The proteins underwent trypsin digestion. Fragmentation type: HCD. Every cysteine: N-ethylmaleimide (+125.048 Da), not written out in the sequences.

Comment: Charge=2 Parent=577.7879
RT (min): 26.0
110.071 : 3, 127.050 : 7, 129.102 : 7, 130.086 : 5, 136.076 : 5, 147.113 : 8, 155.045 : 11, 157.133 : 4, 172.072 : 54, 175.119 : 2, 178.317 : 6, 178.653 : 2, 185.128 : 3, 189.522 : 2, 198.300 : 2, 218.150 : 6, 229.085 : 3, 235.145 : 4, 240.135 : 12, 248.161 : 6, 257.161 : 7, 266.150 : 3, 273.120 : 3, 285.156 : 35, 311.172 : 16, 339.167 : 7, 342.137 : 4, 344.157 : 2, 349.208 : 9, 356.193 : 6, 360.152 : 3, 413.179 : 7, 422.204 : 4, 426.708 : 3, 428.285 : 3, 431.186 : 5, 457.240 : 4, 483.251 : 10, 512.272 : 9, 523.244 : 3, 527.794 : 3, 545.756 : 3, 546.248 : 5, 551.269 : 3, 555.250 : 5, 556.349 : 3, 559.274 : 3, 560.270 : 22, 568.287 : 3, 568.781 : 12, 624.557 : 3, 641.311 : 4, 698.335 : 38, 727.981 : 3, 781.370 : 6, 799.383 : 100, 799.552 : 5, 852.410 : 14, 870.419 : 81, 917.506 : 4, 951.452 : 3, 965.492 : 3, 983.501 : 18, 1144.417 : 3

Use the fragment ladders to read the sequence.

For the precursor at m/z 577.7879 in charge state 2+, the neutral mass is 1153.561 Da.

y series from the C-terminal end, starting value H2O + H+ (19.018):
y1 147.113: +128.095 = K
y2 248.161: +101.048 = T
y3 349.208: +101.047 = T
y4 512.272: +163.064 = Y
y5 641.311: +129.039 = E
y6 698.335: +57.024 = G
y7 799.383: +101.048 = T
y8 870.419: +71.036 = A
y9 983.501: +113.082 = L/I
MH+ minus the last y ion: 171.07 = a gap (could be G + N, in either order)

In the b series, reading runs from the N-terminus and begins at a proton (1.007):
b2 172.072: +171.065 = a gap (could be G + N, in either order)
b3 285.156: +113.084 = L/I
b4 356.193: +71.037 = A
b5 457.240: +101.047 = T

Putting the steps together: {171.065}LATGEYTTK. This is not a full sequence. L is written for L/I.

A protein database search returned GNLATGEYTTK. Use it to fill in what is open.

171.065 Da is GN, whose residues add up to 171.064.
The peptide's calculated mass is 1153.562 Da.

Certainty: 99%
Matched peaks: 799.383 (y7+); 870.419 (y8+); 172.072 (b2+); 698.335 (y6+); 285.156 (b3+); 983.501 (y9+); 852.410 (y8-H2O+); 568.781 (p-H2O++); 155.045 (b2-NH3+); 483.251 (y9-H2O++); 512.272 (y4+); 349.208 (y3+); 147.113 (y1+); 339.167 (b4-NH3+); 257.161 (a3+); 129.102 (y1-H2O+); 356.193 (b4+); 781.370 (y7-H2O+); 248.161 (y2+); 136.076 (immonium Y); 130.086 (y1-NH3+); 641.311 (y5+); 457.240 (b5+); 157.133 (internal-LA-CO); 426.708 (y8-H2O++); 965.492 (y9-H2O+); 185.128 (internal-LA)